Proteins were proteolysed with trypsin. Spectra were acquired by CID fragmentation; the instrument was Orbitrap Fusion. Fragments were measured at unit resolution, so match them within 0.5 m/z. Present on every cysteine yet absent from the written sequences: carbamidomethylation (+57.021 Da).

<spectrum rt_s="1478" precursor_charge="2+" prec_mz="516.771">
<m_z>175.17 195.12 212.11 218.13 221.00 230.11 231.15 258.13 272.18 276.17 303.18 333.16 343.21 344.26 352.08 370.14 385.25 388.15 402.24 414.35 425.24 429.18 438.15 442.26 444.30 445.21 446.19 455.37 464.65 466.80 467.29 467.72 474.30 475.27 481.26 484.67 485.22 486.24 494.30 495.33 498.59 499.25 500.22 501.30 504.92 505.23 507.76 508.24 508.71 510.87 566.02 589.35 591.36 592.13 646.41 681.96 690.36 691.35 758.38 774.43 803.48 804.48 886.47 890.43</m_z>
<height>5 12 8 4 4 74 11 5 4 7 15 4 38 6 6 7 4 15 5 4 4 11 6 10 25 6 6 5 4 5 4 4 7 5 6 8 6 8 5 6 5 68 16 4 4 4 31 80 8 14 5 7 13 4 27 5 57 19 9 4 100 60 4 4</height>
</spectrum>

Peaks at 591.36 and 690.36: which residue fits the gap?
The gap is 99.00, which matches valine (V), residue mass 99.07.

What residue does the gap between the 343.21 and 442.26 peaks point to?
The residue matching the gap of 99.05 is valine (V), residue mass 99.07.

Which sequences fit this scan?
1. TQIVM[Oxidation]PAEK: 99%

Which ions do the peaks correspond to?
b2-H2O = 212.11, b2 = 230.11, y2-H2O = 258.13, y2 = 276.17, b3 = 343.21, y7++ = 402.24, b4-NH3 = 425.24, b4 = 442.26, y4 = 444.30, y4 13C = 445.21, precursor-H2O++ = 508.24, b5 = 589.35, y5 = 591.36, y6 = 690.36, y6 13C = 691.35, y7 = 803.48, y7 13C = 804.48, b8 = 886.47